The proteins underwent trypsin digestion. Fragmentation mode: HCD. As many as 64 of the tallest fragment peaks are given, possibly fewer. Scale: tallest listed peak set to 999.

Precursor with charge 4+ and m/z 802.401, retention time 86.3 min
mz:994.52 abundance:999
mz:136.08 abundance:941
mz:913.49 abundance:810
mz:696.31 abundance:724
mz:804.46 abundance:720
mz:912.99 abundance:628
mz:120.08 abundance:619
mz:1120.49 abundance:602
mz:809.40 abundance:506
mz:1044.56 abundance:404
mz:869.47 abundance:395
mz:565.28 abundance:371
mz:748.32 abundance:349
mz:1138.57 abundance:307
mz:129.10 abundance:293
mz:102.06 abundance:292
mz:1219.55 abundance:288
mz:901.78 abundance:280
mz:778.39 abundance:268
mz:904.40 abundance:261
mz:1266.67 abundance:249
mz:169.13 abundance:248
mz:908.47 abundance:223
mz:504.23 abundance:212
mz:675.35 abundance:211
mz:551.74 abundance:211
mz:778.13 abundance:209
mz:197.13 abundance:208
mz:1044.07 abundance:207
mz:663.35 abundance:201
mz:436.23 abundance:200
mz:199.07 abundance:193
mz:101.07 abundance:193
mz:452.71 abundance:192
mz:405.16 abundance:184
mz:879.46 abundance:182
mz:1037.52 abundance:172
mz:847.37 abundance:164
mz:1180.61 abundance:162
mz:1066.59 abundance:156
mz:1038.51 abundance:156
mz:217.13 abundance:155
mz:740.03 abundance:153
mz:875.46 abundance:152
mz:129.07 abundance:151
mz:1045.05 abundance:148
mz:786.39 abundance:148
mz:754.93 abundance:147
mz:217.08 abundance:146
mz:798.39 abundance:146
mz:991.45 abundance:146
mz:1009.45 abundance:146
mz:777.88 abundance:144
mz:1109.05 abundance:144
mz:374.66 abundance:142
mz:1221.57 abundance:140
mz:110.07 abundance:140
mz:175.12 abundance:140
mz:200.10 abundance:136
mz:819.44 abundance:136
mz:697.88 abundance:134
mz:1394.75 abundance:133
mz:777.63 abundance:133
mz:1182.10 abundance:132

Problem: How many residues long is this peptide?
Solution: Residues: 27.

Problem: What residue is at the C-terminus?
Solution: Arginine (R).

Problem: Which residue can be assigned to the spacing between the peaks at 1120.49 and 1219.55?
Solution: The spacing of 99.06 matches valine (V), whose residue mass is 99.07.

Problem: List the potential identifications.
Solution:
1) VPFC(+57.02)PM(+15.99)VGSEVYSTEIKKTEVLMENFR [good, 85%]
2) PVFC(+57.02)PM(+15.99)VGSEVYSTEIKKTEVLMENFR [speculative, 10%]

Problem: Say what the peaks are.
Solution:
102.06	E immonium
120.08	F immonium
136.08	Y immonium
169.13	a2
175.12	y1
197.13	b2
199.07	internal-SE-H2O
217.08	internal-SE
405.16	internal-PFC(+57.02)
436.23	y3
504.23	b4
565.28	y4
663.35	y16^3
696.31	y5
697.88	y11^2
748.32	b6
777.63	y26^4
777.88	y26^4 iso1
778.13	y26^4 iso2
778.39	y26^4 iso3
809.40	y6
847.37	b7
869.47	y14^2
901.78	y23^3
904.40	b8
908.47	y7
912.99	y15^2
913.49	y15^2 iso1
991.45	b9
994.52	y16^2
1037.52	y8
1044.07	y17^2
1044.56	y17^2 iso1
1120.49	b10
1138.57	y9
1180.61	y20^2
1219.55	b11
1266.67	y10
1394.75	y11